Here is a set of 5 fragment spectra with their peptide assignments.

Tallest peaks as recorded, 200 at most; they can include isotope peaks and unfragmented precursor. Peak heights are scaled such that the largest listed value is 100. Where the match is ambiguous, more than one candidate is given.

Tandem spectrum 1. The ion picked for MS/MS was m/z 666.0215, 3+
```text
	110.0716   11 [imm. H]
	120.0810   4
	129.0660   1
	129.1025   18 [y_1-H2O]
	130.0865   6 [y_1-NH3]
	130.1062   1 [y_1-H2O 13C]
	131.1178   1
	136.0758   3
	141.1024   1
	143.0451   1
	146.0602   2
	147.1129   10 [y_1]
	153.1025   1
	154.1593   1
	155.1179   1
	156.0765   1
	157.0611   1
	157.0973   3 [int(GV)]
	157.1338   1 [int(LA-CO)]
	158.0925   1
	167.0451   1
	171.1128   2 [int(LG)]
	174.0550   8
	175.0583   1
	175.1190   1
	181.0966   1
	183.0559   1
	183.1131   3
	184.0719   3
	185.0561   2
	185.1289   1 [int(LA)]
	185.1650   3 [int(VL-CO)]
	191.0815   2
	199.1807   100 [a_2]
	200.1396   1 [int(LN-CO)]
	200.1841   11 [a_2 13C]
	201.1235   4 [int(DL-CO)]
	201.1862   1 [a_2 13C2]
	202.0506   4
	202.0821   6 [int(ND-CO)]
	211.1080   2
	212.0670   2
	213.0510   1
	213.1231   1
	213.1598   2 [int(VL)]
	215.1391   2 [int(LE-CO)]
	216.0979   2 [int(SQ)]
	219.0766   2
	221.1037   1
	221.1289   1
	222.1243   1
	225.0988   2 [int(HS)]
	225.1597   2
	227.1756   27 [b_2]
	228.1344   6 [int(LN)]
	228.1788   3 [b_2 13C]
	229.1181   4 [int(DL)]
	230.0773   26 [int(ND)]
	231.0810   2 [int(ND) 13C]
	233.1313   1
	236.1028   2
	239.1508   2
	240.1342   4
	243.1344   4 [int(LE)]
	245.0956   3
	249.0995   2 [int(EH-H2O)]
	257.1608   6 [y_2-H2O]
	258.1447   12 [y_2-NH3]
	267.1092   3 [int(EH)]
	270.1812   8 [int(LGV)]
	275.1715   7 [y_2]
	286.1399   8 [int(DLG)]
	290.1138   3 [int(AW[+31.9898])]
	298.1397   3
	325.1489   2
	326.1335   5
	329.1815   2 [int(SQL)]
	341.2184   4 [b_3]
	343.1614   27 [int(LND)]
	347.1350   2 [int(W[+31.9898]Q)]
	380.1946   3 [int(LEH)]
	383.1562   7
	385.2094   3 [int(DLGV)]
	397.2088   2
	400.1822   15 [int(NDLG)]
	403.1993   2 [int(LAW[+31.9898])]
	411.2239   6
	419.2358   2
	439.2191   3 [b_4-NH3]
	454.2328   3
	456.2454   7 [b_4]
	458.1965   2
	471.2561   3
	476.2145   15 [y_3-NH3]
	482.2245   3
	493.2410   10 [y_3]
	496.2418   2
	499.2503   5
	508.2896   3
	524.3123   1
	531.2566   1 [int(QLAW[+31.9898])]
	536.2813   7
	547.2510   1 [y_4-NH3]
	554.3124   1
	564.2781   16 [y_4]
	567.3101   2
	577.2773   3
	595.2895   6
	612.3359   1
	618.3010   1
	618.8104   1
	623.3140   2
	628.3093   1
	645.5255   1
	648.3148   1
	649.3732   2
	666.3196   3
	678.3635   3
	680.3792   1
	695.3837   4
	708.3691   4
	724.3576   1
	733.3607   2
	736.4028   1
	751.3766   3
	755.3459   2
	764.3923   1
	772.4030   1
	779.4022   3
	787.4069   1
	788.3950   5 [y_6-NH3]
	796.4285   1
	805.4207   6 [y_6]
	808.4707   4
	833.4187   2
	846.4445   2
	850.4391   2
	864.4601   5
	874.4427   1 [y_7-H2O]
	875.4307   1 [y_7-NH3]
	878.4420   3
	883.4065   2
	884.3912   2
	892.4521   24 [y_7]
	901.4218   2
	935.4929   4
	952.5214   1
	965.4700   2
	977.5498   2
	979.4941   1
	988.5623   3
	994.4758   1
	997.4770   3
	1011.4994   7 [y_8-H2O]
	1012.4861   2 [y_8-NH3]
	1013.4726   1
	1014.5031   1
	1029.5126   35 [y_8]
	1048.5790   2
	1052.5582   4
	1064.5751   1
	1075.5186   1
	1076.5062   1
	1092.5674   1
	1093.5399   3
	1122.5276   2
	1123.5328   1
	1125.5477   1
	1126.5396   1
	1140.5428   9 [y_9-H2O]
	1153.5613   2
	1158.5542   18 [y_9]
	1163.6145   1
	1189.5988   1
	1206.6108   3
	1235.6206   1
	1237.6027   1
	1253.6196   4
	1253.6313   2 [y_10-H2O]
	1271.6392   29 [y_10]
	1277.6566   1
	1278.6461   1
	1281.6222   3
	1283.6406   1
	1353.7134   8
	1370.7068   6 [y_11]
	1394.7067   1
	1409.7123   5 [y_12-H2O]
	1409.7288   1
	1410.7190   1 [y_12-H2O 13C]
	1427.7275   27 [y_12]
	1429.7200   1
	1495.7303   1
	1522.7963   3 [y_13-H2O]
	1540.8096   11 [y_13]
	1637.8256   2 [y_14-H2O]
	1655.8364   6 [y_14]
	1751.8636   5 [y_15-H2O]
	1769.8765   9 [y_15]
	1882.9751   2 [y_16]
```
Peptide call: LLNDLGVLEHSQLAW[+31.9898]QK, probability 90%
Intensity explained: 71%

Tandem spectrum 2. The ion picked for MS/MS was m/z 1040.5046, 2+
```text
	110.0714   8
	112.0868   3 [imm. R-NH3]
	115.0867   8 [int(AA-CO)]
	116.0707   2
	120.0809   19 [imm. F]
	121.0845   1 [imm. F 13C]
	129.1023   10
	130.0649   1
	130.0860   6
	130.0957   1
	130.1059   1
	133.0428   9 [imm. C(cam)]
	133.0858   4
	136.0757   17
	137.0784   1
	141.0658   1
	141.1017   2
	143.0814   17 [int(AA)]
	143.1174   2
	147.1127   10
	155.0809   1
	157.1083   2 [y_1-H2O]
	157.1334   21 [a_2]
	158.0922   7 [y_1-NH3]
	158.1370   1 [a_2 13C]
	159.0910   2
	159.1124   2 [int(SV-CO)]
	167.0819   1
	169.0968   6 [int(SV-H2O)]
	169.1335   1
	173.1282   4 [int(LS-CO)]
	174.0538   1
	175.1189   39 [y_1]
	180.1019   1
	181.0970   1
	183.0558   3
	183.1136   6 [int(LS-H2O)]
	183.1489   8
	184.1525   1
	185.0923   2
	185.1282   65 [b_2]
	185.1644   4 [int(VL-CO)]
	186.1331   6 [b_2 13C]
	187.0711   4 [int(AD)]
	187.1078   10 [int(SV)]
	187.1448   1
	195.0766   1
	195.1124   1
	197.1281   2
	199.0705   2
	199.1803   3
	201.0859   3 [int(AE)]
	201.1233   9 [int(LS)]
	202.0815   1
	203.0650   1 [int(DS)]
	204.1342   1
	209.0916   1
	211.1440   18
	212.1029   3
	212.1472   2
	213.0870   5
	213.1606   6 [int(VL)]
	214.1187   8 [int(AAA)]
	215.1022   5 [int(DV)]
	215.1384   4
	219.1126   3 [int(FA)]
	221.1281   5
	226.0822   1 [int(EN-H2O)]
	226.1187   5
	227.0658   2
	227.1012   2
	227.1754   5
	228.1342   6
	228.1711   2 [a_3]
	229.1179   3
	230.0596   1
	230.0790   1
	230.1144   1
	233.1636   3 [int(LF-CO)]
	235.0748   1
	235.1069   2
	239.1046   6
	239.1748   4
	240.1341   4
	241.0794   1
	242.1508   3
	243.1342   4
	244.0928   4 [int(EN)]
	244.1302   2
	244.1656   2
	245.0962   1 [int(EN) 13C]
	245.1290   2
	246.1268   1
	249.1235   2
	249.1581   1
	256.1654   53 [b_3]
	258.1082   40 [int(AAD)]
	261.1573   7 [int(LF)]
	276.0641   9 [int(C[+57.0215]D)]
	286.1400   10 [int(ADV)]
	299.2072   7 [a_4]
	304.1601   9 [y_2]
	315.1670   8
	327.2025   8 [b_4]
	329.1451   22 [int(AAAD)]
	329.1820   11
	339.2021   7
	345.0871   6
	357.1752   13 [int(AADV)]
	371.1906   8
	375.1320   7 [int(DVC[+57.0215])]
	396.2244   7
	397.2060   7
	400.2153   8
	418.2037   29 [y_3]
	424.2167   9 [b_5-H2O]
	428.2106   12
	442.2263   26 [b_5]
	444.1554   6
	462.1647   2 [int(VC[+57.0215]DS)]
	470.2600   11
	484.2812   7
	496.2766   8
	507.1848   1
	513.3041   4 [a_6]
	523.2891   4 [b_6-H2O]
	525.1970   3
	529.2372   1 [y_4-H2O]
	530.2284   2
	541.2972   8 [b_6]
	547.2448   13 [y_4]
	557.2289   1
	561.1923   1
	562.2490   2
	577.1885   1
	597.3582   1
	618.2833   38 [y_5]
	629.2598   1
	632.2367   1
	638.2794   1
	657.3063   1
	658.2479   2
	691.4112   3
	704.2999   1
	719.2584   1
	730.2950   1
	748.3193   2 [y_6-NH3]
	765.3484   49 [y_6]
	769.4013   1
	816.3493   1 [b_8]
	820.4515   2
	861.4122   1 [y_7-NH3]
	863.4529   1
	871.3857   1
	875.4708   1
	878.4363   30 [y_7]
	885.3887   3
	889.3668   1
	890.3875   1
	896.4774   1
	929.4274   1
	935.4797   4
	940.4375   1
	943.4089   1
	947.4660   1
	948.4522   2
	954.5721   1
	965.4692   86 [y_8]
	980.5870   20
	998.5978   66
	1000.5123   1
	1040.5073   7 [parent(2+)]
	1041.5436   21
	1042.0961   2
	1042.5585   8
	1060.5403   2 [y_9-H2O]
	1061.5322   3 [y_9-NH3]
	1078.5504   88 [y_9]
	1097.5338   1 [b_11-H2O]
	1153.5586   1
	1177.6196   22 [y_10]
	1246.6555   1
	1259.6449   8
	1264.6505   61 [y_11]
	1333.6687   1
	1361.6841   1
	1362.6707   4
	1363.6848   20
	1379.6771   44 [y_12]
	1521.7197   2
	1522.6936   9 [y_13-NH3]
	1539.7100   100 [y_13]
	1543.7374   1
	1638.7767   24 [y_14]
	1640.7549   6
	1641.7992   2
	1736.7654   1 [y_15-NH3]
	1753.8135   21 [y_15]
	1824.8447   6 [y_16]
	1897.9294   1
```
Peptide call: LAAADVC[+57.0215]DSVLSLFAENER, probability 99%
Intensity explained: 69%

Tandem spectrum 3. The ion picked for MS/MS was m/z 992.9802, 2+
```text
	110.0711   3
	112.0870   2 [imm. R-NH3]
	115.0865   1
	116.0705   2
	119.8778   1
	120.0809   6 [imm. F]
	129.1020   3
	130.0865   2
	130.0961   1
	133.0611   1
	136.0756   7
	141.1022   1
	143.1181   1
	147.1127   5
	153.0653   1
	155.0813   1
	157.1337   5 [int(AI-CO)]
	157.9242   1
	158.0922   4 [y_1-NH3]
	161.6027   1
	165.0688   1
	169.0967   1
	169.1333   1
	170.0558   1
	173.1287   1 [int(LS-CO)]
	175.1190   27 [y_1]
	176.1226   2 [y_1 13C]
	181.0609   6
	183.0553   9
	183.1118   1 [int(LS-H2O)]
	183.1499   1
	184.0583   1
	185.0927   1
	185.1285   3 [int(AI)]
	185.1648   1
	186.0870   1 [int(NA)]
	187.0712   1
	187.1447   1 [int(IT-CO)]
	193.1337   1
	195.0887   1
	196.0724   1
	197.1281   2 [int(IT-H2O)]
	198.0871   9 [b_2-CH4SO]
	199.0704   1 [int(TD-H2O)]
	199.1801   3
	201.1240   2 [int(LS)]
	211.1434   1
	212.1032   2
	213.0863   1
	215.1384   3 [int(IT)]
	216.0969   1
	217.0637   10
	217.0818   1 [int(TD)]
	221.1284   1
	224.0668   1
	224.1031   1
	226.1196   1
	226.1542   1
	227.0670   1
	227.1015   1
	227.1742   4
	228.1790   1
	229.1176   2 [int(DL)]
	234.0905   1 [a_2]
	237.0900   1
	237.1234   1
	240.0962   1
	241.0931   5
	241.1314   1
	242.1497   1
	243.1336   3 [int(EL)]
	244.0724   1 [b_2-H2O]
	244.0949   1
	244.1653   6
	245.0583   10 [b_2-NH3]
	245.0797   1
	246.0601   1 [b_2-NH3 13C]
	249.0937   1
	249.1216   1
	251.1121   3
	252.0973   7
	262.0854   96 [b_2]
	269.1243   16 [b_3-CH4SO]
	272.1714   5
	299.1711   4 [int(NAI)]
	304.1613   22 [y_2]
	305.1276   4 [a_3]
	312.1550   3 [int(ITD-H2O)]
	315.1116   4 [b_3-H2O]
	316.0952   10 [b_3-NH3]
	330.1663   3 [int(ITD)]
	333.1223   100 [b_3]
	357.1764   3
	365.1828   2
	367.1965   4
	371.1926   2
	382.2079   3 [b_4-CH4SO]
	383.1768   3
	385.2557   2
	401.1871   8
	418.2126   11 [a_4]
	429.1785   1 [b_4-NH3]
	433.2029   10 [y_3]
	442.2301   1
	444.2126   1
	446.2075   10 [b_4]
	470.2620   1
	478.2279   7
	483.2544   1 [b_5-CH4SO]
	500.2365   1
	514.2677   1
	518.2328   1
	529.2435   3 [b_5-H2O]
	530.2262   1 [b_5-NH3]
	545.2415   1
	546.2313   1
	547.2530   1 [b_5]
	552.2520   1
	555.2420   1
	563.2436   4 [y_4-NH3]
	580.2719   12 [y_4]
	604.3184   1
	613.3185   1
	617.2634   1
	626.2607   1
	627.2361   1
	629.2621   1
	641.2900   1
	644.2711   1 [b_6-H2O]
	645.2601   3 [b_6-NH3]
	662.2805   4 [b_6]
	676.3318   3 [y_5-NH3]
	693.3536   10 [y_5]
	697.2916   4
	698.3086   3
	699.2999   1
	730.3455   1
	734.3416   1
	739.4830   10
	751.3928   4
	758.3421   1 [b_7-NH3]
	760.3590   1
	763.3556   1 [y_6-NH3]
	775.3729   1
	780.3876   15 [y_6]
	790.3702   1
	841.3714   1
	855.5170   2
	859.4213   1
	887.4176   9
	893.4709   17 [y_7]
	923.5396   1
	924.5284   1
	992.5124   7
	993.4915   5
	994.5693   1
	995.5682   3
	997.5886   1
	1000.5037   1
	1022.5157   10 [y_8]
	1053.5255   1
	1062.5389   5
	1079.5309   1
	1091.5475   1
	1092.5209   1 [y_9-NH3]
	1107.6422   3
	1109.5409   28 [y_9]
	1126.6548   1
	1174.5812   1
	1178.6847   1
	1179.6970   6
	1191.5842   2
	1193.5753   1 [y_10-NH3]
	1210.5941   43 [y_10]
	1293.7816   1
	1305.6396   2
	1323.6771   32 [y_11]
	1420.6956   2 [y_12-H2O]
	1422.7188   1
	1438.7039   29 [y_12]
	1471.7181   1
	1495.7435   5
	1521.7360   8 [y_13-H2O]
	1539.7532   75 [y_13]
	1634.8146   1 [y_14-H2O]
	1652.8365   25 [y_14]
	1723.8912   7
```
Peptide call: M[+15.9949]NAITDLTSELSLFEER, probability 99%
Intensity explained: 74%

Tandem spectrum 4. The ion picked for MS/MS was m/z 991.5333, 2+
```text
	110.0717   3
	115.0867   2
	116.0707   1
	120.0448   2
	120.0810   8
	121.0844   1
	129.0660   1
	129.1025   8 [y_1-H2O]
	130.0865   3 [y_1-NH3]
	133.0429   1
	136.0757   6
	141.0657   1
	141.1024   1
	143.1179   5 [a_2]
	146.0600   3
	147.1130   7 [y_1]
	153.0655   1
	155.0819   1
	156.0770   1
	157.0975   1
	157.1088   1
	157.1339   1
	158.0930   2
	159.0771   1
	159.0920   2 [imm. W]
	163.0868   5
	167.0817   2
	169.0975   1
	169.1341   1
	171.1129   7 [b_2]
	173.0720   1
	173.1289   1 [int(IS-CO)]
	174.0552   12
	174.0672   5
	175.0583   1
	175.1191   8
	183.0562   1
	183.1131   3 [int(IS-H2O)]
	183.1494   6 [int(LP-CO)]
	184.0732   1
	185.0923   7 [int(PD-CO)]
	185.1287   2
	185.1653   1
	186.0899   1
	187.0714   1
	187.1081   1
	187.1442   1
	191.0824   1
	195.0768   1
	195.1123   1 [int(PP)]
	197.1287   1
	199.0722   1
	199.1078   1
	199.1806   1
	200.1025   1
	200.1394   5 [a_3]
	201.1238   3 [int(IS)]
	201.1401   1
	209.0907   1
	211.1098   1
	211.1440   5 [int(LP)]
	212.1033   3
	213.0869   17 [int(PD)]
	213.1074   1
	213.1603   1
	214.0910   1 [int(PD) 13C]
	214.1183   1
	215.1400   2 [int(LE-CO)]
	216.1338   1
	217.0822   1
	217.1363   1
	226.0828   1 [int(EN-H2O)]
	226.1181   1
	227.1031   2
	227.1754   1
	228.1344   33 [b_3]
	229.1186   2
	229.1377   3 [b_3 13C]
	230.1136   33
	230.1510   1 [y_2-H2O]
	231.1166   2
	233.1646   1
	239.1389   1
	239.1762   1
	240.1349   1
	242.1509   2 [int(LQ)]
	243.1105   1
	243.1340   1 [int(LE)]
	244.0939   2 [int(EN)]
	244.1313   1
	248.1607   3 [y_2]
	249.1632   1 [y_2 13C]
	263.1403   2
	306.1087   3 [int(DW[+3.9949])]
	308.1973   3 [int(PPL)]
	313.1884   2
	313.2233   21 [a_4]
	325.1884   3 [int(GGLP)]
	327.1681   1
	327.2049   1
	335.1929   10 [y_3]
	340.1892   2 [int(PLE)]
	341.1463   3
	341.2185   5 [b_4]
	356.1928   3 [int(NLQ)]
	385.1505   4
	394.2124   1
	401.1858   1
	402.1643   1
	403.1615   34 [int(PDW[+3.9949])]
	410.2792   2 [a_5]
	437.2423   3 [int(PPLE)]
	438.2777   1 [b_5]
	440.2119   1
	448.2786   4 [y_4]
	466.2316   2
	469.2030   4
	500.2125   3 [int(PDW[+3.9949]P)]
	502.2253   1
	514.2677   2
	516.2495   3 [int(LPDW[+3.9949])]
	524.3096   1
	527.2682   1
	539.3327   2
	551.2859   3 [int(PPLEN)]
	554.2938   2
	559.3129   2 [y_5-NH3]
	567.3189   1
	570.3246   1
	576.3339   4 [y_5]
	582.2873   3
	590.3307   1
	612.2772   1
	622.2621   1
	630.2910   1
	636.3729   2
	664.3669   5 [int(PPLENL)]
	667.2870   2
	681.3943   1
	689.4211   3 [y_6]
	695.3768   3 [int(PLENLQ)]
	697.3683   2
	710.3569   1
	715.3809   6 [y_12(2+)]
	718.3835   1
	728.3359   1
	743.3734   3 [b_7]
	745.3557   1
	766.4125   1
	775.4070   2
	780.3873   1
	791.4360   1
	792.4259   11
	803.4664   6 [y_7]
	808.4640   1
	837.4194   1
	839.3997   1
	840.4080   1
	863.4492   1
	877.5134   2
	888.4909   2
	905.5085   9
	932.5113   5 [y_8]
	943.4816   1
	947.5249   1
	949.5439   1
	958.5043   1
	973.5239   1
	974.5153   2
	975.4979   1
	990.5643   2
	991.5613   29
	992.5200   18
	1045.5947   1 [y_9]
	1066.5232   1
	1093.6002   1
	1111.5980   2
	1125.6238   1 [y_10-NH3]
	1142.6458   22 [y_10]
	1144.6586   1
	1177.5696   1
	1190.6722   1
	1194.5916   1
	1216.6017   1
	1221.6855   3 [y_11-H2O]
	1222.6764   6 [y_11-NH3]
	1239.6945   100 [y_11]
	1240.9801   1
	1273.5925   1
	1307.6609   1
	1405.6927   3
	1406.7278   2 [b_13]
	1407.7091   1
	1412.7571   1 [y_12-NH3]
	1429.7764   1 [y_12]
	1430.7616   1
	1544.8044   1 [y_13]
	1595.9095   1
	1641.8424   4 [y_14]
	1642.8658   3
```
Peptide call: IGGLPDW[+3.9949]PPLENLQISTK, probability 90%
Intensity explained: 59%

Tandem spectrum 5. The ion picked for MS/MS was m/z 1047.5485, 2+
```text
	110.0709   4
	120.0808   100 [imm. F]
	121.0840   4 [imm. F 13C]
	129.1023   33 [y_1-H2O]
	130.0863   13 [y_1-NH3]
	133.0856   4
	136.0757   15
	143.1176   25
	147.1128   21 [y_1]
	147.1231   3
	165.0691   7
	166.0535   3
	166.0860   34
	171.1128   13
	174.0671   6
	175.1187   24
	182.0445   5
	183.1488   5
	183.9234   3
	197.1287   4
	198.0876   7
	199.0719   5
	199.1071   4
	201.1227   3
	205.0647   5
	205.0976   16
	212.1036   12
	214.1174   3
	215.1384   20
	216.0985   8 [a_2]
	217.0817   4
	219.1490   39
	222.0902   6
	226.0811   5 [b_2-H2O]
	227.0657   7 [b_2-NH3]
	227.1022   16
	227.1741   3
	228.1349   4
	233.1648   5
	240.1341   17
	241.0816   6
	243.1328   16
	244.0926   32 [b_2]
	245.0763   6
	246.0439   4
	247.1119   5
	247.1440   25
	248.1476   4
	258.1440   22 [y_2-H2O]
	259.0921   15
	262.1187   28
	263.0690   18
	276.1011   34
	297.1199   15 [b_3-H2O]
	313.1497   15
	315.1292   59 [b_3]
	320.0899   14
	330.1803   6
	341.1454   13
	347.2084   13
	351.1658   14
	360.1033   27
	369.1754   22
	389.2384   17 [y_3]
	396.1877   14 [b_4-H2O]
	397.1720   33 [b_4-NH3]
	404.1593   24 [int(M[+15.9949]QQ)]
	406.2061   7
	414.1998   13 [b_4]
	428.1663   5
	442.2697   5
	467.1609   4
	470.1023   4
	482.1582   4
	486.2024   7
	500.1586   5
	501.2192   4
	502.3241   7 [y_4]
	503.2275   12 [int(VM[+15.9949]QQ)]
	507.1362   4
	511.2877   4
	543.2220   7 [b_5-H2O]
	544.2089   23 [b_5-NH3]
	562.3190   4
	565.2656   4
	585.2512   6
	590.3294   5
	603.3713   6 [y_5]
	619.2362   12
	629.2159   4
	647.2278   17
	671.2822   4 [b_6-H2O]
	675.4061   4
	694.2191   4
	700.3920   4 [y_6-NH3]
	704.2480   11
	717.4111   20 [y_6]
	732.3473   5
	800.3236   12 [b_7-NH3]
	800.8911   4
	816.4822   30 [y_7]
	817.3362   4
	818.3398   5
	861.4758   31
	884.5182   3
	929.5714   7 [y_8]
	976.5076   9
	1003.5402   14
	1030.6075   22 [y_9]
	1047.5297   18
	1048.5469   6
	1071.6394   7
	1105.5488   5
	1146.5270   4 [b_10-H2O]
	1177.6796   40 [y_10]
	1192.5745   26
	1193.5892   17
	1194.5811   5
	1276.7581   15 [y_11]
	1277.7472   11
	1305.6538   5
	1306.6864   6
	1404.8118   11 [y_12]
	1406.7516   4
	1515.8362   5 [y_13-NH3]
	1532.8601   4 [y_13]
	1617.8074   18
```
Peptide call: QDAVM[+15.9949]QQVFTIVNTLLEK picked at isotope +1, probability 98%
Intensity explained: 41%

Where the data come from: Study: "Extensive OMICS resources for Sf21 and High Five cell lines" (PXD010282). Species listed for the study: Spodoptera frugiperda and Trichoplusia ni. The protease here was trypsin. Multiply charged fragments may be listed at their singly charged m/z, since the data were charge-deconvoluted.